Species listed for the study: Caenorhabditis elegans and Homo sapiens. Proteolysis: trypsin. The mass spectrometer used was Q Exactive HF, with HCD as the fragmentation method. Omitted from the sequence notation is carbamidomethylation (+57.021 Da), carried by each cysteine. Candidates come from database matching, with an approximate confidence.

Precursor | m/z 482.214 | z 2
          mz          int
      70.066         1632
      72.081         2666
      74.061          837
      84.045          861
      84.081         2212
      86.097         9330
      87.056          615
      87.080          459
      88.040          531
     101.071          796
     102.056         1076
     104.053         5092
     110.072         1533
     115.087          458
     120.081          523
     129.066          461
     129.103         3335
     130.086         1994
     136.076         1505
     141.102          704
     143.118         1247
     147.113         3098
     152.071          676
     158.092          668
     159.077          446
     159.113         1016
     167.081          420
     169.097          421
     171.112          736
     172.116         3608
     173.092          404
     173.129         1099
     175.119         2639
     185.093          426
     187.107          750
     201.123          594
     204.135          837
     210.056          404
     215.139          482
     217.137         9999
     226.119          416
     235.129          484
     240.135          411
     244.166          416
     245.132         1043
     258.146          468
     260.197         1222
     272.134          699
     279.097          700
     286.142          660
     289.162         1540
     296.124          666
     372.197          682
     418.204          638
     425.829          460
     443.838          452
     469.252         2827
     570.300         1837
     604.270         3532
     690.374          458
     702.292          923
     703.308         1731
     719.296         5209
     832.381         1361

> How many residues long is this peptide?
8 amino acid residues.

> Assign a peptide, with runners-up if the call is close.
- MLDGEENR (99%)

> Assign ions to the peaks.
m/z 84.045: immonium E-H2O
m/z 86.097: immonium L/I
m/z 87.056: immonium N
m/z 88.040: immonium D
m/z 102.056: immonium E
m/z 104.053: immonium M
m/z 158.092: y1-NH3
m/z 175.119: y1
m/z 217.137: a2
m/z 245.132: b2
m/z 272.134: y2-NH3
m/z 286.142: internal LDG
m/z 289.162: y2
m/z 418.204: y3
m/z 604.270: y5
m/z 719.296: y6
m/z 832.381: y7

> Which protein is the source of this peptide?
Intermediate filament protein ifa-4 (ifa-4, P90900, Caenorhabditis elegans), residues 415 to 422.

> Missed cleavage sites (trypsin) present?
No.